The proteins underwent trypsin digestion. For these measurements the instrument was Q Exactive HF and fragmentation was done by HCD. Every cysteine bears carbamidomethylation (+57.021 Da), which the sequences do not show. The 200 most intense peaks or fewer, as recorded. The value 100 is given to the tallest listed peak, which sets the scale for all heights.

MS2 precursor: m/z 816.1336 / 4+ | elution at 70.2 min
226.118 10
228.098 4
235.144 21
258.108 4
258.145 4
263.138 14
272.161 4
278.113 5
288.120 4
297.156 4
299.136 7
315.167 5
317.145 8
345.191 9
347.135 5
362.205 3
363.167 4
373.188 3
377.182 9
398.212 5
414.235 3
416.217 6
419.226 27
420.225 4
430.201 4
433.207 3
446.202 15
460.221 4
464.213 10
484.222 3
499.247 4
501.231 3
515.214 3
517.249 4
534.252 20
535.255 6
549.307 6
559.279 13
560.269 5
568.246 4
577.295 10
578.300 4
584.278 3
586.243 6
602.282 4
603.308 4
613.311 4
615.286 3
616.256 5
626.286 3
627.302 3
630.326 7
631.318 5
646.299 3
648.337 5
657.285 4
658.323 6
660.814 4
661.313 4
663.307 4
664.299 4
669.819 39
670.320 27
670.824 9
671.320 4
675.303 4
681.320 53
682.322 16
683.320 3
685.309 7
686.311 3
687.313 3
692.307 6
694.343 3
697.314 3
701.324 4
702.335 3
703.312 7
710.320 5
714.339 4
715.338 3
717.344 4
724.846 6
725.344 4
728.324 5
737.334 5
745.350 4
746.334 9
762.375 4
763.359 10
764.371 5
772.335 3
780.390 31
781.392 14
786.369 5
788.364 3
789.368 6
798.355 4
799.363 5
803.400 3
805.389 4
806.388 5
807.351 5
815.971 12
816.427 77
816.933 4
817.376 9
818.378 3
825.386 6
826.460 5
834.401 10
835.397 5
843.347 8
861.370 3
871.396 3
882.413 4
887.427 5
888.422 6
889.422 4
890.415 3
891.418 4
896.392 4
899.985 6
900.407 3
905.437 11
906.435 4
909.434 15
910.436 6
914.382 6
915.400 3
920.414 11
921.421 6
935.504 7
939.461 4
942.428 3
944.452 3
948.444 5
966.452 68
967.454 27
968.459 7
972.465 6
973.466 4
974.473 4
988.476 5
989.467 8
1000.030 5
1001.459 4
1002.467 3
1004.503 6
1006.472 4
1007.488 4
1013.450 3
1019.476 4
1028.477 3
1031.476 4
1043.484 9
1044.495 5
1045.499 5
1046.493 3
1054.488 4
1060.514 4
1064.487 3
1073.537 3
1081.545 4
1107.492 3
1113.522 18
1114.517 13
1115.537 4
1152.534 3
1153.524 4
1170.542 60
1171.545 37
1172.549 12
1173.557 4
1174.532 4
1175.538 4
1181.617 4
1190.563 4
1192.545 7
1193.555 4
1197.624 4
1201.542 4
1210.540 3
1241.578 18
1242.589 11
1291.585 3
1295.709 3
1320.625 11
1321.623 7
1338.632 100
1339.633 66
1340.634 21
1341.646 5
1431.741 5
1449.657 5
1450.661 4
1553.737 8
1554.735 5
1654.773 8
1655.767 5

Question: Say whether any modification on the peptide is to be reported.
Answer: No modification to report.

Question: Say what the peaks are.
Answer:
362.205	y3
419.226	y4
534.252	y5
681.320	y6
780.390	y7
909.434	y8
966.452	y9
1113.522	y10
1170.542	y11
1241.578	y12
1338.632	y13
669.819	y13 2+
1553.737	y15
1654.773	y16
263.138	b2
377.182	b3
464.213	b4
577.295	b5
648.337	b6
763.359	b7
834.401	b8
905.437	b9
1006.472	b10
1192.545	b12
258.145	y2-NH3
663.307	y6-H2O
664.299	y6-NH3
762.375	y7-H2O
891.418	y8-H2O
948.444	y9-H2O
1152.534	y11-H2O
1153.524	y11-NH3
1320.625	y13-H2O
660.814	y13-H2O 2+
1449.657	y14-NH3
724.846	y14-H2O 2+
446.202	b4-H2O
560.269	b5-NH3
630.326	b6-H2O
745.350	b7-H2O
746.334	b7-NH3
887.427	b9-H2O
988.476	b10-H2O
989.467	b10-NH3
1045.499	b11-H2O
1174.532	b12-H2O
235.144	a2
549.307	a5
226.118	internal-QP
258.108	internal-ADA
272.161	internal-SIA
278.113	internal-YN
288.120	internal-TGE
297.156	internal-QPA
299.136	internal-TSQ-H2O
315.167	internal-NSI
317.145	internal-TSQ
373.188	internal-PAGF
416.217	internal-VTSQ
433.207	internal-FGEV
420.225	y4 isotope
535.255	y5 isotope
578.300	b5 isotope
661.313	y13-H2O 2+ isotope
670.320	y13 2+ isotope
670.824	y13 2+ 2nd isotope
671.320	y13 2+ 3rd isotope
682.322	y6 isotope
683.320	y6 2nd isotope
725.344	y14-H2O 2+ isotope
781.392	y7 isotope
835.397	b8 isotope
906.435	b9 isotope
910.436	y8 isotope
967.454	y9 isotope
968.459	y9 2nd isotope
1114.517	y10 isotope
1171.545	y11 isotope
1172.549	y11 2nd isotope
1173.557	y11 3rd isotope
1175.538	b12-H2O isotope
1193.555	b12 isotope
1242.589	y12 isotope
1321.623	y13-H2O isotope
1339.633	y13 isotope
1340.634	y13 2nd isotope
1341.646	y13 3rd isotope
1450.661	y14-NH3 isotope
1554.735	y15 isotope
1655.767	y16 isotope

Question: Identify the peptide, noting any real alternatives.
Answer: VYNSIADAATGESGTAVTSQPAGFGEVFDGSQK
Est. probability: 99%

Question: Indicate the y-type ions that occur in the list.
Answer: y3, y4, y5, y6, y7, y8, y9, y10, y11, y12, y13, y15 and y16.